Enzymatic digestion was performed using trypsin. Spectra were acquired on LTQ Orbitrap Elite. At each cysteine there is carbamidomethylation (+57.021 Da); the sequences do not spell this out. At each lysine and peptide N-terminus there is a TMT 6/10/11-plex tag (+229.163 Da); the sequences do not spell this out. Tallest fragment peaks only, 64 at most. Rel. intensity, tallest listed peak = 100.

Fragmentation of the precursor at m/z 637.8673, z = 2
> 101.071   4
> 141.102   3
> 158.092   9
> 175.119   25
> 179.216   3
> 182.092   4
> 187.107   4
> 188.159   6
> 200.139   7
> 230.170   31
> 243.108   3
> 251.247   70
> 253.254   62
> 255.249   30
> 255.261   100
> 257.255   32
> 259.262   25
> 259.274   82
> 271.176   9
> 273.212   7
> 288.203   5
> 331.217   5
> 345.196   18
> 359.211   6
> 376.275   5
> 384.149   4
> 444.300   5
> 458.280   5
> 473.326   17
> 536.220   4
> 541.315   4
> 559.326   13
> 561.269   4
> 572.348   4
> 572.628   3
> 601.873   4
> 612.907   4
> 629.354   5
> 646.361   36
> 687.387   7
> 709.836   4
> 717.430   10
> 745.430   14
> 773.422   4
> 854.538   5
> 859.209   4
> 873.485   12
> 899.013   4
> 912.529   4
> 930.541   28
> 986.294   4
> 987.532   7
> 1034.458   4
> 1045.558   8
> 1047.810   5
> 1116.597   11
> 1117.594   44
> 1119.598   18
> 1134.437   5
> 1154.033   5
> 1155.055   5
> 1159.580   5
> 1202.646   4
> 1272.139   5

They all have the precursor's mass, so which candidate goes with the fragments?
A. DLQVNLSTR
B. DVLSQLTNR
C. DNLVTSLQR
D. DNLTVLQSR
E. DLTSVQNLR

Answer: E (DLTSVQNLR). A count of matched b and y ions gives 5 for A, 3 for B, 3 for C, 3 for D and 10 for E.

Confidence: 0.99
Peak assignments: 101.07 is imm(Q), 158.09 is y1-NH3, 175.12 is y1, 230.17 is whole tag, 271.18 is y2-NH3, 288.20 is y2, 345.20 is b1, 458.28 is b2, 541.32 is b3-H2O, 559.33 is b3, 629.35 is parent-NH3 2+, 646.36 is b4, 717.43 is a5, 745.43 is b5, 873.49 is b6, 912.53 is y8-H2O, 930.54 is y8, 987.53 is b7